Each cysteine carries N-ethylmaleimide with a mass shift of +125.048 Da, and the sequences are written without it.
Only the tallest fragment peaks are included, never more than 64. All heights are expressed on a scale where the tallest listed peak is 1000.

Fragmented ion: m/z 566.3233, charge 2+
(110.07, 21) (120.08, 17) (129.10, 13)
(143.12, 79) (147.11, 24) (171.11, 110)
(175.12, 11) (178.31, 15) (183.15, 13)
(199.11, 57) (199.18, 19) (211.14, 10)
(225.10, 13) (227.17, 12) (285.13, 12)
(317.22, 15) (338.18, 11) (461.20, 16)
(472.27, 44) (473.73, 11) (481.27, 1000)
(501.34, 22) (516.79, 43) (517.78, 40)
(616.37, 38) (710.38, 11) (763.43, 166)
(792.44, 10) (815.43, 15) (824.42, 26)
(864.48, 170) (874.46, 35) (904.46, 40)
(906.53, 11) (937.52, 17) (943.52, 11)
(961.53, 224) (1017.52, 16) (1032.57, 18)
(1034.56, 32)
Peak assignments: 147.11 (y1 +K), 317.22 (y3 +GL), 501.34 (y5 +AL), 616.37 (y6 +D), 763.43 (y7 +F), 864.48 (y8 +T), 961.53 (y9 +P), 481.27 (y9^2), 1032.57 (y10 +A), 516.79 (y10^2), 171.11 (b2 +VA), 815.43 (b8), 129.10 (y1-18), 943.52 (y9-18), 472.27 (y9-18^2), 143.12 (a2), 199.11 (int. PT), 461.20 (int. PTFD), 120.08 (imm(F))
Peptide call: VAPTFDALGLK
Match confidence: firm
Other possibilities: none found
Modifications: none
Chemical formula: C53H86N12O15
Mass error: -1.3 ppm
Explained intensity: 84%
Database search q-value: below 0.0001
Observed mass: 1130.632 Da
Specificity: one end was not made by the enzyme
Residues the ladder does not order: A7-L8, G9-L10

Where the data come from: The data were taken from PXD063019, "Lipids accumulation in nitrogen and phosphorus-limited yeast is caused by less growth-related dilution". Species in the dataset: Yarrowia lipolytica and Rhodotorula toruloides. Experimental condition: strain: IFO0880; material: cells; method: label-free data-dependent acquisition, Orbitrap Fusion Lumos. Protein digestion was performed with trypsin. Dissociation method: HCD.